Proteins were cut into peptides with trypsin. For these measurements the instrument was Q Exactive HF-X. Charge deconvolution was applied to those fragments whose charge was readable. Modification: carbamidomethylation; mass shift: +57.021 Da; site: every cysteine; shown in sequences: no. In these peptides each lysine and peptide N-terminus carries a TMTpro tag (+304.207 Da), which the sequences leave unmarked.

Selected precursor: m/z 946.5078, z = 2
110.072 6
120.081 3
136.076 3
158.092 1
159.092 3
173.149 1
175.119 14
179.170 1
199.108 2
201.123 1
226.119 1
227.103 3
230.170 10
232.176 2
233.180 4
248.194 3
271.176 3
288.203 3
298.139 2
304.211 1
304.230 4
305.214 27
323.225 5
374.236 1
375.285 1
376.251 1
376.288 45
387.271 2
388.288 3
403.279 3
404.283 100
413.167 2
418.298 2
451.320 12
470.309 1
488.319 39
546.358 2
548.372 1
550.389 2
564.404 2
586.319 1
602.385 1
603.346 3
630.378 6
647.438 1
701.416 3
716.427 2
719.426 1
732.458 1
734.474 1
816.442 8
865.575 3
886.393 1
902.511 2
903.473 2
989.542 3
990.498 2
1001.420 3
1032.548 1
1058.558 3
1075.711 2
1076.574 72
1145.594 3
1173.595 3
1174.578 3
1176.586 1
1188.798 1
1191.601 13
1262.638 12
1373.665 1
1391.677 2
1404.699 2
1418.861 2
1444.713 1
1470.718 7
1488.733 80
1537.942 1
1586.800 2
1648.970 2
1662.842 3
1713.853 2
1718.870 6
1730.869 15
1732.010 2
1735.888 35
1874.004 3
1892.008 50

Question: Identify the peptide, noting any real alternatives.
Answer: {"VPEAN(deam)SSWLDTVIR": "confident, 99%"}

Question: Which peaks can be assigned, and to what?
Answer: 158.092 -> y1-NH3; 159.092 -> imm W; 175.119 -> y1; 199.108 -> int. PE-CO; 201.123 -> int. TV; 227.103 -> int. PE; 271.176 -> y2-NH3; 288.203 -> y2; 298.139 -> int. PEA; 305.214 -> tag ion; 376.288 -> a1; 387.271 -> y3; 404.283 -> b1; 413.167 -> int. PEAN(deam); 470.309 -> y4-H2O; 488.319 -> y4; 586.319 -> y5-NH3; 602.385 -> a3; 603.346 -> y5; 630.378 -> b3; 701.416 -> b4; 716.427 -> y6; 816.442 -> b5; 902.511 -> y7; 903.473 -> b6; 989.542 -> y8; 990.498 -> b7; 1058.558 -> y9-H2O; 1076.574 -> y9; 1173.595 -> y10-H2O; 1174.578 -> y10-NH3; 1176.586 -> b8; 1191.601 -> y10; 1262.638 -> y11; 1373.665 -> y12-H2O; 1391.677 -> y12; 1404.699 -> b10; 1470.718 -> y13-H2O; 1488.733 -> y13; 1586.800 -> b12-H2O; 1892.008 -> parent

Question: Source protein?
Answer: Acetyltransferase component of pyruvate dehydrogenase complex (DLAT, A0A9F5ITD0), residues 390 to 403.

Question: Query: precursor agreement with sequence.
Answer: The computed m/z is 946.5079; the error is therefore -0.1 ppm.

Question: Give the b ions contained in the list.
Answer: b1, b3, b4, b5, b6, b7, b8 and b10.

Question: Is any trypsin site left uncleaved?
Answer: Count: 0.